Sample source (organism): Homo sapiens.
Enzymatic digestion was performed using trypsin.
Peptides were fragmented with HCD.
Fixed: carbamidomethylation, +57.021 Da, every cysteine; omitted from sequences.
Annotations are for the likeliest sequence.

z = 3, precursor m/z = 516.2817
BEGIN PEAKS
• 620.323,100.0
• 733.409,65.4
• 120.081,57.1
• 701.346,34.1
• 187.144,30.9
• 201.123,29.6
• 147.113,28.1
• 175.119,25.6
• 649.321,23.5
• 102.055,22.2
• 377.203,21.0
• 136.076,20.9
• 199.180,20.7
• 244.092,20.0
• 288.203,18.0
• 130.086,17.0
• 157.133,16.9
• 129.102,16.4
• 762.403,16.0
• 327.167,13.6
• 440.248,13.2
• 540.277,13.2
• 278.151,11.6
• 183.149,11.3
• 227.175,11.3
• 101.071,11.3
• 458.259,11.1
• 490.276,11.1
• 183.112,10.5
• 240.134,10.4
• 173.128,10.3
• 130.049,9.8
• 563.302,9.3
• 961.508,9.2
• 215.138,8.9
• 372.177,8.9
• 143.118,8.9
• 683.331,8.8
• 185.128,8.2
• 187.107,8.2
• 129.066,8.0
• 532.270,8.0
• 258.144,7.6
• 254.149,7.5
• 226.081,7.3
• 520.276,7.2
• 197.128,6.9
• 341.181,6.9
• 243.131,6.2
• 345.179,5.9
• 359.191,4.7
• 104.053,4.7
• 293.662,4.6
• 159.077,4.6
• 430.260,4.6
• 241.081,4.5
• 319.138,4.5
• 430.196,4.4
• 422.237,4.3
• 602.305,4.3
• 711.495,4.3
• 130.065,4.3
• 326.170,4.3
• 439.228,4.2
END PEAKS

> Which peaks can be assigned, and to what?
147.113 → y1 +K
377.203 → y3 +TE
563.302 → y5 +SV
620.323 → y6 +G
733.409 → y7 +L
961.508 → y9 +DI
201.123 → b2 +LS
359.191 → b4 +AS
458.259 → b5 +V
701.346 → b7 +QD
129.102 → y1-H2O
130.086 → y1-NH3
258.144 → y2-H2O
183.112 → b2-H2O
254.149 → b3-H2O
341.181 → b4-H2O
440.248 → b5-H2O
683.331 → b7-H2O
173.128 → a2
159.077 → SA internal
187.107 → SV internal
199.180 → IL-CO internal
227.175 → IL internal
244.092 → QD internal
345.179 → SASV internal
101.071 → imm(Q)
102.055 → imm(E)

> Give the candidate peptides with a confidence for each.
{"LSASVQDILGSVTEK": "99%"}